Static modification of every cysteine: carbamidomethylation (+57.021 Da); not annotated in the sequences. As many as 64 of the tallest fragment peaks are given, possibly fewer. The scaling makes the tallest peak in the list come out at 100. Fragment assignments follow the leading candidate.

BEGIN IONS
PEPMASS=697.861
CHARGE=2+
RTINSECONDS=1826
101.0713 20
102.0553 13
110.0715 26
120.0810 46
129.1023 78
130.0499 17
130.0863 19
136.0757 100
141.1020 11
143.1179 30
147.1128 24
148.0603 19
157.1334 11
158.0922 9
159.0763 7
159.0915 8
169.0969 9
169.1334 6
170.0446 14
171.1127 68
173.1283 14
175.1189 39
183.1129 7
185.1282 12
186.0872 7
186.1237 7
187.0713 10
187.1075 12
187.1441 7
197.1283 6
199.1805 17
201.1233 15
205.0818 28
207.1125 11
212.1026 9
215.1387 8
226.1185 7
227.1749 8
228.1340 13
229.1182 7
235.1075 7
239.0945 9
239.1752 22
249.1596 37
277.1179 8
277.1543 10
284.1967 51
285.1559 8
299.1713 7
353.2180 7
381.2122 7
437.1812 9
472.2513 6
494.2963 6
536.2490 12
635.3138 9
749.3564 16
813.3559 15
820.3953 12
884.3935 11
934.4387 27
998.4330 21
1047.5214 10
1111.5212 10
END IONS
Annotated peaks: 175.12 = y1 +R, 437.18 = y3 +M[Oxidation]D, 536.25 = y4 +V, 813.36 = y6 +NY, 884.39 = y7 +A, 998.43 = y8 +N, 1111.52 = y9 +L, 171.11 = b2 +VA, 284.20 = b3 +I, 158.09 = y1-17, 472.25 = y4-64, 635.31 = y5-64, 749.36 = y6-64, 820.40 = y7-64, 934.44 = y8-64, 1047.52 = y9-64, 494.30 = b5-17, 143.12 = a2, 299.17 = int(LNA), 136.08 = immonium Y
Peptide: VAILNANYVM[Oxidation]DR, almost certain, 99%
PTMs: oxidation on M10
Formula: C60H99N17O19S
Matched intensity: 42%
Cleavages seen: 8 of 11
Source protein: Glycine dehydrogenase (decarboxylating) (gcvP, B6ES35)
Residues: 778-789
Protein's organism: Aliivibrio salmonicida
Measured neutral mass: 1393.707 Da

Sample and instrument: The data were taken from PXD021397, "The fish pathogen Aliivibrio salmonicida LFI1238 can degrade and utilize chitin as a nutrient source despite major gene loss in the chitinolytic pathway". Sample source (organism): Aliivibrio salmonicida LFI1238. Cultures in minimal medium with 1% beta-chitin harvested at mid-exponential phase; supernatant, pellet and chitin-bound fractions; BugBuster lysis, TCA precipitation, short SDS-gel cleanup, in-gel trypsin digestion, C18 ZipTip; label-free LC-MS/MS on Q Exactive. Proteins were cut into peptides with trypsin. Fragmentation: HCD; instrument: Q Exactive.